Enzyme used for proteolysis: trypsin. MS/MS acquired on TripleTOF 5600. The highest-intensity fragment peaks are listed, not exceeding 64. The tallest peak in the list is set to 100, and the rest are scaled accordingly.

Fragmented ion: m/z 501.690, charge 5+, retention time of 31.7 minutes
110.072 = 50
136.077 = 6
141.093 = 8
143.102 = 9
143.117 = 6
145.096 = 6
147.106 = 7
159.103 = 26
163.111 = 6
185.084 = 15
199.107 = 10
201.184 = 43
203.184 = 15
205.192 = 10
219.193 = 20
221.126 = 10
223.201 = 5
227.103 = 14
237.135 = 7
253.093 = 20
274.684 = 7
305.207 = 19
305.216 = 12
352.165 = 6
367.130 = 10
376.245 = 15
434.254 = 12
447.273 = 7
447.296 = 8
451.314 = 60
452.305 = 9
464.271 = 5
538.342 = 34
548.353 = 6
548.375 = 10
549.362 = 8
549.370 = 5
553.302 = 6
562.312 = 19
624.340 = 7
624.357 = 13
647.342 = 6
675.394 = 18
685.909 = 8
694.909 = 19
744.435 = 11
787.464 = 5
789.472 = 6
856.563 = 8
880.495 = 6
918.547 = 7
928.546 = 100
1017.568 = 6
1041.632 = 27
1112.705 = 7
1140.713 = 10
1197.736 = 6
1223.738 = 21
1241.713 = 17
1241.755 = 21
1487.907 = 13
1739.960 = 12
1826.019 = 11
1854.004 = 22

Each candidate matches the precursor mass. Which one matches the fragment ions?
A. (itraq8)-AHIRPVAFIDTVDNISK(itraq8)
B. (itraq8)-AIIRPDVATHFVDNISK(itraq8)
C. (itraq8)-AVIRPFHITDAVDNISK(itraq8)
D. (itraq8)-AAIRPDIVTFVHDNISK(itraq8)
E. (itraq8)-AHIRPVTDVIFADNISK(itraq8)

(itraq8)-AAIRPDIVTFVHDNISK(itraq8), labeled D.

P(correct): 99%
Fragment matches: 451.314 -> y1+, 538.342 -> y2+, 880.495 -> y5+, 1017.568 -> y6+, 376.245 -> b1+, 447.296 -> b2+, 928.546 -> b6+, 1041.632 -> b7+, 1140.713 -> b8+, 1241.755 -> b9+, 694.909 -> b10++, 1487.907 -> b11+, 744.435 -> b11++, 1739.960 -> b13+, 1854.004 -> b14+, 1223.738 -> b9-H2O+, 685.909 -> b10-H2O++, 1112.705 -> a8+, 1826.019 -> a14+, 237.135 -> int(VH), 253.093 -> int(HD), 352.165 -> int(VHD), 367.130 -> int(HDN), 110.072 -> Imm-H, 305.207 -> whole tag